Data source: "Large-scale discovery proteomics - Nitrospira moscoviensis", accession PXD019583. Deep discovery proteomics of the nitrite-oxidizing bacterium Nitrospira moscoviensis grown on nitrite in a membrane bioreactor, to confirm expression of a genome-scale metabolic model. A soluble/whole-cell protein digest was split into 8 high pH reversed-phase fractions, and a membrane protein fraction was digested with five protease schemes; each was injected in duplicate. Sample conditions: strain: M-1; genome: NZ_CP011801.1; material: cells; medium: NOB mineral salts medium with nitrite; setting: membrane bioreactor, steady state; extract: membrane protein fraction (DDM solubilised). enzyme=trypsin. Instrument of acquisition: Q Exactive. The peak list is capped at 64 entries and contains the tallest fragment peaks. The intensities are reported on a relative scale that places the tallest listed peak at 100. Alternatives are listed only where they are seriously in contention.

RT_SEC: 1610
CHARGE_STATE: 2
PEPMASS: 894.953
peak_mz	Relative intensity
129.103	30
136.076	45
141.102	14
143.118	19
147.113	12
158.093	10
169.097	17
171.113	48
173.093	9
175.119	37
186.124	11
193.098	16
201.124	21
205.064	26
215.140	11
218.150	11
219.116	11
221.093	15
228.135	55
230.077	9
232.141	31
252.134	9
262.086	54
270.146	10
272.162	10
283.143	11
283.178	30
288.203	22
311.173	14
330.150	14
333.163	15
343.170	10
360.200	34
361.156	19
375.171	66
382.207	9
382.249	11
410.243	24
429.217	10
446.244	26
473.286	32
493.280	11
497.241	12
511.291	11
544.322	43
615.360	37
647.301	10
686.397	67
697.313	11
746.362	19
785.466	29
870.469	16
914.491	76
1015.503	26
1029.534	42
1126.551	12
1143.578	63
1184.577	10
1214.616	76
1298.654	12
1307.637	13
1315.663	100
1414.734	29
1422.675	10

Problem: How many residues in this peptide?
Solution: The peptide has 18 residues.

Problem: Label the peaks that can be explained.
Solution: 143.118: a2, 158.093: y1-NH3, 171.113: b2, 173.093: int. TA, 175.119: y1, 201.124: int. VT, 205.064: int. GM(ox), 228.135: b3, 230.077: int. ND, 232.141: y2, 262.086: int. GGM(ox), 272.162: int. VTA, 311.173: b4-CH4SO, 343.170: y3-NH3, 360.200: y3, 361.156: int. GGM(ox)V, 375.171: b4, 410.243: b5-CH4SO, 473.286: y4, 511.291: b6-CH4SO, 544.322: y5, 615.360: y6, 686.397: y7, 785.466: y8, 1029.534: y10, 1126.551: y11-NH3, 1143.578: y11, 1214.616: y12, 1315.663: y13, 1414.734: y14

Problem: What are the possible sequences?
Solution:
- LGGM(ox)VTANDEVAAALQGR 99%

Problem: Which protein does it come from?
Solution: Putative Carboxymethylenebutenolidase (NITMOv2_2241, A0A0K2GDG4), residues 101 to 118.

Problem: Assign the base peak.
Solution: The ion y13 gives the peak at m/z 1315.663; it corresponds to the last 13 residues (TANDEVAAALQGR), charge 1+.

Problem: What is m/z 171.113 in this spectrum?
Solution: That's b2 at m/z 171.113, in other words the first 2 residues (LG), charge 1+.

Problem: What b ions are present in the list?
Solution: b2, b3 and b4.